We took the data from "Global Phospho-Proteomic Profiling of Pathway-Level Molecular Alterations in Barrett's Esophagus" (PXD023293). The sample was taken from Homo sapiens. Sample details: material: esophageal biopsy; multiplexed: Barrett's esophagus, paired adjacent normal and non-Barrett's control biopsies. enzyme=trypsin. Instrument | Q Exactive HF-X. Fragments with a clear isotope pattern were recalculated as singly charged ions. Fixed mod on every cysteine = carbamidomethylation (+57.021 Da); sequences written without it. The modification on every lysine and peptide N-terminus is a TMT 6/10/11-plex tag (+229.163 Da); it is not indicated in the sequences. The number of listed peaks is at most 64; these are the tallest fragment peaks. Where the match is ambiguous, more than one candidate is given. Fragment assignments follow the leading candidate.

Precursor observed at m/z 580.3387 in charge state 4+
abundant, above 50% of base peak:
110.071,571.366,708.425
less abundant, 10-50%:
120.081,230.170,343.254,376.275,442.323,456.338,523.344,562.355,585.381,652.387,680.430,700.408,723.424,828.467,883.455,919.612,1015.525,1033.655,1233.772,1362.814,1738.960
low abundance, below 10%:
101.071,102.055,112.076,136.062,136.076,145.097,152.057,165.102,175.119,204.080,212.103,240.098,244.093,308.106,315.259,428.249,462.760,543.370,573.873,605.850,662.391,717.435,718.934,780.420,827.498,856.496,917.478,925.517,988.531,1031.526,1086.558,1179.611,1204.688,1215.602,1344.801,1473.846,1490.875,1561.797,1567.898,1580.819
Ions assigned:
y1 +K: 376.275
y2 +W: 562.355
y3 +K: 919.612
y4 +N: 1033.655
y5++ +L: 573.873
y6 +S: 1233.772
y7 +E: 1362.814
y8 +Q: 1490.875
b1 +I: 343.254
b2 +I: 456.338
b3 +E: 585.381
b4 +D: 700.408
b5 +Q: 828.467
y7-H2O: 1344.801
y8-NH3: 1473.846
b11-H2O: 1738.960
a1: 315.259
immonium Q: 101.071
immonium E: 102.055
whole tag: 230.170
Candidate: IIEDQQESLNKWK
Reliability: 0.99
Monoisotopic mass: 2317.3250 Da
Error: +0.3 ppm
Cleavages seen: 12 of 12
Taxon: Homo sapiens
Residues the ladder does not order: none